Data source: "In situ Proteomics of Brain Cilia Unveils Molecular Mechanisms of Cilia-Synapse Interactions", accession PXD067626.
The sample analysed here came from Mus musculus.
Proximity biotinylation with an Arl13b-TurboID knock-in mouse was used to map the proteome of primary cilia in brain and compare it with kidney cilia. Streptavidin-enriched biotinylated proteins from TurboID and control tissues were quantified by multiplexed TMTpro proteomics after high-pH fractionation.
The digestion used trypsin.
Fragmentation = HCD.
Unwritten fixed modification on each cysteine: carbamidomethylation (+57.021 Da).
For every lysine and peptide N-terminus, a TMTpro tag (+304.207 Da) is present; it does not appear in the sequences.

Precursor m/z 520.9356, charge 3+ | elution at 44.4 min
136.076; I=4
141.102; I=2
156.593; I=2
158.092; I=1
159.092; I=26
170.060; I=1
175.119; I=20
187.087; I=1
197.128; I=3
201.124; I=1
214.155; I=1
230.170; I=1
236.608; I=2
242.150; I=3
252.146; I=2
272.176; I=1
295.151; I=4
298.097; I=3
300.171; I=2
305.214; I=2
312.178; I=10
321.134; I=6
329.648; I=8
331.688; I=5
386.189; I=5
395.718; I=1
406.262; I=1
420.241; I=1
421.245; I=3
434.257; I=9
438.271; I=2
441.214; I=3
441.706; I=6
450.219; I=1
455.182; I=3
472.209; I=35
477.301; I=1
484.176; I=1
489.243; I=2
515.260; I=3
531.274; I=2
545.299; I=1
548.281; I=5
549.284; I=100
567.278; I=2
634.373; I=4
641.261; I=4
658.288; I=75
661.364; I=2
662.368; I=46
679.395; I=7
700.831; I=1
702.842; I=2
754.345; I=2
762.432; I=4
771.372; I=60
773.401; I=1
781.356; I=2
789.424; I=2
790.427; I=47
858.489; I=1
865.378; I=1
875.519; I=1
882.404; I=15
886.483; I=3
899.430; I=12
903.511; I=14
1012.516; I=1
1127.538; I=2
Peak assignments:
m/z 175.119: y1
m/z 312.178: y2
m/z 156.593: y2(2+)
m/z 472.209: y3
m/z 236.608: y3(2+)
m/z 658.288: y4
m/z 329.648: y4(2+)
m/z 771.372: y5
m/z 386.189: y5(2+)
m/z 899.430: y6
m/z 450.219: y6(2+)
m/z 1012.516: y7
m/z 1127.538: y8
m/z 434.257: b1
m/z 549.284: b2
m/z 662.368: b3
m/z 790.427: b4
m/z 903.511: b5
m/z 158.092: y1-17
m/z 295.151: y2-17
m/z 455.182: y3-17
m/z 641.261: y4-17
m/z 321.134: y4-17(2+)
m/z 754.345: y5-17
m/z 882.404: y6-17
m/z 441.706: y6-17(2+)
m/z 531.274: b2-18
m/z 773.401: b4-17
m/z 886.483: b5-17
m/z 406.262: a1
m/z 634.373: a3
m/z 762.432: a4
m/z 875.519: a5
m/z 515.260: precursor-17(3+)
m/z 214.155: internal-LQ-28
m/z 242.150: internal-LQ
m/z 272.176: internal-LW-28
m/z 298.097: internal-CH
m/z 300.171: internal-LW
m/z 484.176: internal-WCH
m/z 159.092: immonium W
m/z 305.214: whole tag
Interpretation: EDLQLWCHR
Probability correct: 0.99
Formula: C62[13C]7H106N18[15N]2O19S; Calculated monoisotopic mass: 1559.7839 Da; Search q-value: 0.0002; Neutral mass: 1559.785 Da; Order not shown by the fragments: none